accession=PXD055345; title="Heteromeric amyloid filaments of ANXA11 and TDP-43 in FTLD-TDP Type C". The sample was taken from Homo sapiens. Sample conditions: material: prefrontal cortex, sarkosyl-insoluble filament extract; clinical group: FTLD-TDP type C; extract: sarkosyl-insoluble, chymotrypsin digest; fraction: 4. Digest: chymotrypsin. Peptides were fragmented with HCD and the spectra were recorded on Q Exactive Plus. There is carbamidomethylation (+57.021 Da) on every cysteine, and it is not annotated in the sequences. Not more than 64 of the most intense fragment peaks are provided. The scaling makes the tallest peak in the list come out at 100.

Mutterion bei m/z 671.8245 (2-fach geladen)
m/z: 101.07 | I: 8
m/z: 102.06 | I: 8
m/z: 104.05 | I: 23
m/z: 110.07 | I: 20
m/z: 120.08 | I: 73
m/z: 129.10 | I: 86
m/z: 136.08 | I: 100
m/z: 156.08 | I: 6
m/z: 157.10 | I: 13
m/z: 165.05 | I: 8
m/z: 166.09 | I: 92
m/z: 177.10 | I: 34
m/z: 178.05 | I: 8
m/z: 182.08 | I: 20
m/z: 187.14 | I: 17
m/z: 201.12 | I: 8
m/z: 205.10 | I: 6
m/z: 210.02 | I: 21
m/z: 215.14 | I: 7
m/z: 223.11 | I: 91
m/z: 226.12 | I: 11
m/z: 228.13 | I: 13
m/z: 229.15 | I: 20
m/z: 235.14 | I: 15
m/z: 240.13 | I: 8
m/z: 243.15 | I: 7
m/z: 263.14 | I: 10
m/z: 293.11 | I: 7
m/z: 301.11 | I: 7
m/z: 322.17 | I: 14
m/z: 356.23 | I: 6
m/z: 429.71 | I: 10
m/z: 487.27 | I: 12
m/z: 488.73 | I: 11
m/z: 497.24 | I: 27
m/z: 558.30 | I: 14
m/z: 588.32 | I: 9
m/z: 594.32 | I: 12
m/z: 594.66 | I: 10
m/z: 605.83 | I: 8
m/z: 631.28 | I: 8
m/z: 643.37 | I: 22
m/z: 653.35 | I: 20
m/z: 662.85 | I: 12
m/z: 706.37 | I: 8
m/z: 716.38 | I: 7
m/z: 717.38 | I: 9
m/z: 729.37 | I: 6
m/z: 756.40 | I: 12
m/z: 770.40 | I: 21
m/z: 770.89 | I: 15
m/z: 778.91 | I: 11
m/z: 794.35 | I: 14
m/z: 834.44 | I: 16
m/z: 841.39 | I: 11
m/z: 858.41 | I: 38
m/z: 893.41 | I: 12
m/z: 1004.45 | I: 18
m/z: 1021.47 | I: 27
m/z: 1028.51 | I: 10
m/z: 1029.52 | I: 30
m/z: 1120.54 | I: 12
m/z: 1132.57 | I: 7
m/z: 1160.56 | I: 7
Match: LNKMAGNEYVGF [99%]
Monoisotopic mass: 1341.6387 Da | Mass error: -3.2 ppm | Cleavages seen: 9 of 11 | Protein's organism: Homo sapiens | Measured neutral mass: 1341.634 Da
Annotated peaks:
m/z: 101.07 | I: 8 <unknown>
m/z: 102.06 | I: 8 <immonium E>
m/z: 104.05 | I: 23 <immonium M>
m/z: 110.07 | I: 20 <unknown>
m/z: 120.08 | I: 73 <immonium F>
m/z: 129.10 | I: 86 <VG-CO internal>
m/z: 136.08 | I: 100 <immonium Y>
m/z: 156.08 | I: 6 <unknown>
m/z: 157.10 | I: 13 <VG internal>
m/z: 165.05 | I: 8 <unknown>
m/z: 166.09 | I: 92 <y1+>
m/z: 177.10 | I: 34 <unknown>
m/z: 178.05 | I: 8 <unknown>
m/z: 182.08 | I: 20 <unknown>
m/z: 187.14 | I: 17 <unknown>
m/z: 201.12 | I: 8 <unknown>
m/z: 205.10 | I: 6 <y2-H2O+>
m/z: 210.02 | I: 21 <unknown>
m/z: 215.14 | I: 7 <unknown>
m/z: 223.11 | I: 91 <y2+>
m/z: 226.12 | I: 11 <unknown>
m/z: 228.13 | I: 13 <b2+>
m/z: 229.15 | I: 20 <unknown>
m/z: 235.14 | I: 15 <YV-CO internal>
m/z: 240.13 | I: 8 <unknown>
m/z: 243.15 | I: 7 <NK internal>
m/z: 263.14 | I: 10 <YV internal>
m/z: 293.11 | I: 7 <EY internal>
m/z: 301.11 | I: 7 <GNE internal>
m/z: 322.17 | I: 14 <y3+>
m/z: 356.23 | I: 6 <b3+>
m/z: 429.71 | I: 10 <b8++>
m/z: 487.27 | I: 12 <b4+>
m/z: 488.73 | I: 11 <unknown>
m/z: 497.24 | I: 27 <unknown>
m/z: 558.30 | I: 14 <b5+>
m/z: 588.32 | I: 9 <unknown>
m/z: 594.32 | I: 12 <unknown>
m/z: 594.66 | I: 10 <unknown>
m/z: 605.83 | I: 8 <unknown>
m/z: 631.28 | I: 8 <unknown>
m/z: 643.37 | I: 22 <unknown>
m/z: 653.35 | I: 20 <unknown>
m/z: 662.85 | I: 12 <unknown>
m/z: 706.37 | I: 8 <unknown>
m/z: 716.38 | I: 7 <unknown>
m/z: 717.38 | I: 9 <unknown>
m/z: 729.37 | I: 6 <b7+>
m/z: 756.40 | I: 12 <unknown>
m/z: 770.40 | I: 21 <unknown>
m/z: 770.89 | I: 15 <unknown>
m/z: 778.91 | I: 11 <unknown>
m/z: 794.35 | I: 14 <unknown>
m/z: 834.44 | I: 16 <unknown>
m/z: 841.39 | I: 11 <b8-NH3+>
m/z: 858.41 | I: 38 <b8+>
m/z: 893.41 | I: 12 <unknown>
m/z: 1004.45 | I: 18 <b9-NH3+>
m/z: 1021.47 | I: 27 <b9+>
m/z: 1028.51 | I: 10 <unknown>
m/z: 1029.52 | I: 30 <unknown>
m/z: 1120.54 | I: 12 <b10+>
m/z: 1132.57 | I: 7 <unknown>
m/z: 1160.56 | I: 7 <unknown>